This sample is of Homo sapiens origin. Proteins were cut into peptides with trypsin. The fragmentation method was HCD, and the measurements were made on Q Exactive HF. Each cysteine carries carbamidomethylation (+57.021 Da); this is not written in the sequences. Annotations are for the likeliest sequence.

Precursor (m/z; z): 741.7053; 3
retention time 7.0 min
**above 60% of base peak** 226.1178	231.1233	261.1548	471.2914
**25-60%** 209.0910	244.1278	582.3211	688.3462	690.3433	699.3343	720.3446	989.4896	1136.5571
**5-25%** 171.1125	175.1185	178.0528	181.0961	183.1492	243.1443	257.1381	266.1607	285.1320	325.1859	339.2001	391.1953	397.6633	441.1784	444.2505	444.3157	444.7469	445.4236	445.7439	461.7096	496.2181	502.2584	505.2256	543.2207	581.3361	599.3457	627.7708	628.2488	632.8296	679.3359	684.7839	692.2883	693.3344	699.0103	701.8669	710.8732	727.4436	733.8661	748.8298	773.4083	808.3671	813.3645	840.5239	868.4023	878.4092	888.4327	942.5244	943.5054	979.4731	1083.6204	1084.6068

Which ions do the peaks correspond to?
243.1443: y(2)-H2O, 244.1278: y(2)-NH3, 261.1548: y(2), 266.1607: b(2), 325.1859: int. PIN, 339.2001: int. QPI, 461.7096: b(7)++, 471.2914: y(4), 496.2181: b(8)-H2O++, 505.2256: b(8)++, 543.2207: int. HFEE, 582.3211: y(5)-NH3, 599.3457: y(5), 627.7708: b(10)++, 692.2883: b(11)++, 727.4436: y(6), 748.8298: b(12)++, 808.3671: b(6), 840.5239: y(7), 979.4731: y(16)++, 1083.6204: y(9)

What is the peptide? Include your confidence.
#1 KHFEEHNSMNELKQPINK, 99%

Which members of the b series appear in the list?
b2, b6, b7, b8, b10, b11 and b12.

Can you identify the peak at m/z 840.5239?
Ion: y(7). m/z: 840.5239. Corresponds to the last 7 residues (LKQPINK), charge 1+.

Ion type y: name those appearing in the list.
y2, y4, y5, y6, y7, y9 and y16.

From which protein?
Isoform 3 of Nucleolar and spindle-associated protein 1 (NUSAP1, Q9BXS6-3), residues 207 to 224 (not unique: other genes encoding it, 2).